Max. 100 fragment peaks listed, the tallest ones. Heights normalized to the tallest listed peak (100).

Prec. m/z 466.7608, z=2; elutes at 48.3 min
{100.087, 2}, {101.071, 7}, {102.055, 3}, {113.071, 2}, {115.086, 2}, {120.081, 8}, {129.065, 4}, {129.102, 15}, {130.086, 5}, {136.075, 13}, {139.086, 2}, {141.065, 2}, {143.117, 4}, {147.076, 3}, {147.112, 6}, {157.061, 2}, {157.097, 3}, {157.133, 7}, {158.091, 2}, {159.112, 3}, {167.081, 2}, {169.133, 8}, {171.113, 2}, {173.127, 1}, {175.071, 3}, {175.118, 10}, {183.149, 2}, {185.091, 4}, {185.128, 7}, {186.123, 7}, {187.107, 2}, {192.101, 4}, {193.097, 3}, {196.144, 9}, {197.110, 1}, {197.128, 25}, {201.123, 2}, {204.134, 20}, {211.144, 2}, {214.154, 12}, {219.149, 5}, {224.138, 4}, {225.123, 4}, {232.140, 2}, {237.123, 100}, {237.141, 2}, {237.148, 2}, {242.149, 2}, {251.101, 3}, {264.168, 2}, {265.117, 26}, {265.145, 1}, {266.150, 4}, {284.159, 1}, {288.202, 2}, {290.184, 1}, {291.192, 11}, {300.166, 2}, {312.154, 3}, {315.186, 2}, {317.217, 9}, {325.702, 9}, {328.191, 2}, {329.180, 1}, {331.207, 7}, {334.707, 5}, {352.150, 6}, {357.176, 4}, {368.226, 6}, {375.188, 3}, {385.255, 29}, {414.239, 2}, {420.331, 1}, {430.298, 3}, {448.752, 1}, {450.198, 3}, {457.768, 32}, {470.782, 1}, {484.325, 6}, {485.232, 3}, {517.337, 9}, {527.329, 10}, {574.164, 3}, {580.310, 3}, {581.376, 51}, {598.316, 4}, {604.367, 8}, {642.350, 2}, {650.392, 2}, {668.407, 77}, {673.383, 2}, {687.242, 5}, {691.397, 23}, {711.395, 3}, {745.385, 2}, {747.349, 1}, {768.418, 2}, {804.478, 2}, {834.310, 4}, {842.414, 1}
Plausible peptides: {"TYSPVPIR": 0.90}
Elemental formula: C43H69N11O12; Matched intensity: 55%; Bond coverage: 6 of 7; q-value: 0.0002; Protein: BRISC and BRCA1-A complex member 2 (AXG93_815s1050, A0A176W053); Location: 23-30; Observed mass: 931.507 Da; Stretches of unproven order: T1-Y2
Peak annotations:
a2	237.123
y6	668.407
y5	581.376
y3	385.255
b2	265.117
internal-PV	197.128
imm(Y)	136.075
y5^2+	291.192
y1	175.118
y6-18^2+	325.702
internal-PV-28	169.133
y4	484.325
y3-17	368.226
b3	352.150
y6^2+	334.707
internal-SP	185.091
internal-SPV-18	266.150
internal-YS	251.101
internal-SP-28	157.097
internal-SP-18	167.081
y2	288.202
internal-PI	211.144
y6-18	650.392
y1-17	158.091
internal-PI-28	183.149
internal-SPV	284.159
Probably co-isolated: QLSSSLLGK (2+), giving y1 147.112, y2 204.134, b2 242.149, y3 317.217, b3 329.180, y4 430.298, y5 517.337, y6 604.367, y7 691.397, y8 804.478

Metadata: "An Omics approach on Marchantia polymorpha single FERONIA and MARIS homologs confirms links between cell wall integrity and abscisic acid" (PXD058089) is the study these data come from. Species sampled: Marchantia polymorpha. Sample details: run type: fraction series; material: thallus with rhizoids; pooled conditions: Tak-1, Tak-2, Mpfer-1, Mpmri-1; extract: strong cation exchange fractionation; fraction: SCX fraction 7. Digestion: trypsin. The mass spectrometer used was Q Exactive Plus, with HCD as the fragmentation method.